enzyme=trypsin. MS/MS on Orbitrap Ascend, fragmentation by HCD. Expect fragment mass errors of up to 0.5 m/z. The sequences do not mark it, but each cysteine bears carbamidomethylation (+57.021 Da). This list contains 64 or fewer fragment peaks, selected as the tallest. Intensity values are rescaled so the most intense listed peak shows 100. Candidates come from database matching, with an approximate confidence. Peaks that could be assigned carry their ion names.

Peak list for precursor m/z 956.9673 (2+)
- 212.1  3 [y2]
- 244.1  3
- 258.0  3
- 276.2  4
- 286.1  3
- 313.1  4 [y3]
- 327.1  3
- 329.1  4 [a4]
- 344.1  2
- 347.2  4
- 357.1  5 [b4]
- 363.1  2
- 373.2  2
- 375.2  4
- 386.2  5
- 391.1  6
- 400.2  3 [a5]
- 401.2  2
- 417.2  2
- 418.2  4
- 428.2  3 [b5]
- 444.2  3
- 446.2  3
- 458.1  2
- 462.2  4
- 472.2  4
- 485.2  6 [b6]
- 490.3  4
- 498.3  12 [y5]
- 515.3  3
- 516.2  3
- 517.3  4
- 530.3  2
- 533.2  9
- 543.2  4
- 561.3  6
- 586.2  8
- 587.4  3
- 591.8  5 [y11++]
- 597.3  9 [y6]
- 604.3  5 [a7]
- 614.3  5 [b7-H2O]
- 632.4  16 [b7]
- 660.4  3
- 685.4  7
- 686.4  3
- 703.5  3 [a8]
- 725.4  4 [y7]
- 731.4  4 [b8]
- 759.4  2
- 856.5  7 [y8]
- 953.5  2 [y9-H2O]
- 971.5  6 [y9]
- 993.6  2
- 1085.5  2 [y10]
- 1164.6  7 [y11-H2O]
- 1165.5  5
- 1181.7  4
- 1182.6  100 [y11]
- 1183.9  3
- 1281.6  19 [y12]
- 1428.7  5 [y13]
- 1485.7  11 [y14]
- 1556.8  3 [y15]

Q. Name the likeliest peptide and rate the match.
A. AAVDAGFVPNDMQVGQTGK[+8.0142]
Posterior probability: 99%